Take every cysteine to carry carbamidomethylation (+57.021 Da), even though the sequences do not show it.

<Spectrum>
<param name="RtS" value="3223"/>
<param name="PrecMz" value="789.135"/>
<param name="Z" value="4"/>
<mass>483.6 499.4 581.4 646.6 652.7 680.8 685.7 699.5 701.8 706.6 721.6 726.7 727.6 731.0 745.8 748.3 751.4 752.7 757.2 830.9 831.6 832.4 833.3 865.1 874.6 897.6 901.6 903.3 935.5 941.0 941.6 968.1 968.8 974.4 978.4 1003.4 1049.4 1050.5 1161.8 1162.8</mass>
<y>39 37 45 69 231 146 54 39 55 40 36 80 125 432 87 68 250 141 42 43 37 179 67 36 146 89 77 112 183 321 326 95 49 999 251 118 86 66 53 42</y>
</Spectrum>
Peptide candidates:
1. HSIKDKEDSKTDKVDDIPQAAPAESNVSE (0.90)
Formula: C131H213N37O53
Bonds covered: 6 of 28
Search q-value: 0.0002
Source protein: Eukaryotic translation initiation factor 5B (SPAC56F8.03, Q10251)
Protein positions: 451-479
Taxon: Schizosaccharomyces pombe
Residues the ladder does not order: H1-D5, K6-I17, P18-Q19, P22-N26, V27-E29
Ion assignments: b5 (581.4), b17+++ (652.7), b19+++ (727.6), b20+++ (751.4), y8 (832.4), y8 M+1 (833.3), y9 (903.3), b8-H2O (935.5), b26+++ (941.0), y10 (974.4), b17++ (978.4), b21++ (1161.8)

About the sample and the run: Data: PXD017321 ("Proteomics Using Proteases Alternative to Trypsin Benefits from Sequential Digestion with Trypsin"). The biological material was derived from Schizosaccharomyces pombe OY26. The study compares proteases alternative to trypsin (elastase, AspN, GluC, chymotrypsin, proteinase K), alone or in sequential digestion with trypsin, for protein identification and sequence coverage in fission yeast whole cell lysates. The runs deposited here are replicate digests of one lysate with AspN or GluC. Recorded for this sample: strain: oy26; material: whole cell lysate; extract: in-gel digest with GluC. Cleaved with Glu-C. The instrument in this experiment was LTQ Orbitrap Elite; ions were fragmented by CID. The fragment scans are low resolution (about ±0.5 m/z).